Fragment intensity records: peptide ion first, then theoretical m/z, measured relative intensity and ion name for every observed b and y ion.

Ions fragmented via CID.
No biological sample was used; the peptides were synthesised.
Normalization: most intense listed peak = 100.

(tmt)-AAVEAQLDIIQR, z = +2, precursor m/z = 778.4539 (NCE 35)
301.207(14) [b1]
372.244(20) [b2]
416.262(7) [y3]
443.261(6) [y7^2]
471.313(21) [b3]
529.346(91) [y4]
600.355(47) [b4]
644.373(7) [y5]
671.393(16) [b5]
757.457(15) [y6]
799.451(22) [b6]
885.515(10) [y7]
912.535(10) [b7]
956.552(36) [y8]
1027.562(100) [b8]
1085.595(33) [y9]
1140.646(11) [b9]
1184.663(17) [y10]
1253.730(7) [b10]
1255.700(19) [y11]
1381.789(5) [b11]

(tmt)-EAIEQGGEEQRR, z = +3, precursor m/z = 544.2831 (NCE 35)
175.119(10) [y1]
230.143(31) [y3^2]
294.664(18) [y4^2]
331.220(3) [y2]
359.213(15) [b1]
387.696(5) [y6^2]
416.207(10) [y7^2]
430.250(70) [b2]
459.279(6) [y3]
480.236(100) [y8^2]
588.321(2) [y4]
601.300(7) [y10^2]
636.818(17) [y11^2]
672.377(94) [b4]
728.865(61) [b11^2]
774.385(1) [y6]
800.435(10) [b5]
831.407(2) [y7]
857.457(6) [b6]
914.478(5) [b7]
1043.521(8) [b8]
1172.563(11) [b9]
1300.622(2) [b10]

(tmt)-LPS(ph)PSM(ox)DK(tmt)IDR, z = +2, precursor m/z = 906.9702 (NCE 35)
290.146(2) [y2]
343.254(42) [b1]
403.230(1) [y3]
511.779(1) [y6^2]
603.821(8) [y8^2]
607.305(5) [b3]
687.320(26) [y9^2]
704.358(8) [b4]
705.859(1) [b8^2]
735.847(25) [y10^2]
760.488(64) [y4]
762.401(1) [b9^2]
791.390(4) [b5]
819.914(17) [b10^2]
875.515(100) [y5]
938.426(1) [b6]
1022.550(2) [y6]
1053.453(29) [b7]
1206.635(66) [y8]
1373.633(21) [y9]
1470.686(23) [y10]
1523.794(3) [b9]
1638.821(24) [b10]

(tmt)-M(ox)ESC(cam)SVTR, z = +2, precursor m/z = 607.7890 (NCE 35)
175.119(9) [y1]
231.637(3) [y4^2]
276.167(16) [y2]
377.206(22) [b1]
419.690(6) [y7^2]
462.267(22) [y4]
506.248(75) [b2]
593.280(72) [b3]
622.298(9) [y5]
709.330(100) [y6]
753.311(19) [b4]
838.372(38) [y7]
840.343(19) [b5]
939.411(47) [b6]
1040.459(53) [b7]

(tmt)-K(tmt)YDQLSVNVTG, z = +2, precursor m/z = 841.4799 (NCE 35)
553.834(7) [b5^2]
587.428(2) [b1]
597.350(16) [b6^2]
646.884(20) [b7^2]
689.383(4) [y7]
703.906(72) [b8^2]
750.491(2) [b2]
753.440(100) [b9^2]
803.964(39) [b10^2]
817.441(5) [y8]
865.518(19) [b3]
993.577(3) [b4]
1106.661(5) [b5]
1193.693(2) [b6]
1292.761(5) [b7]

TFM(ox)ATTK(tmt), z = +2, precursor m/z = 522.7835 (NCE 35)
249.123(5) [b2]
376.276(57) [y1]
396.159(16) [b3]
398.725(100) [y5^2]
467.196(29) [b4]
472.260(10) [y6^2]
477.323(92) [y2]
568.244(24) [b5]
578.371(57) [y3]
649.408(56) [y4]
669.291(11) [b6]
796.444(18) [y5]

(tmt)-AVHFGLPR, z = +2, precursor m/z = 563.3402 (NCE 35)
175.119(12) [y1]
272.172(24) [y2]
301.207(73) [b1]
342.705(19) [b4^2]
363.706(4) [y6^2]
371.216(100) [b5^2]
385.256(9) [y3]
400.276(70) [b2]
413.240(2) [y7^2]
427.758(30) [b6^2]
442.277(32) [y4]
476.284(4) [b7^2]
537.335(65) [b3]
589.346(51) [y5]
684.403(28) [b4]
726.405(93) [y6]
741.424(52) [b5]
825.473(65) [y7]
854.509(98) [b6]
951.561(15) [b7]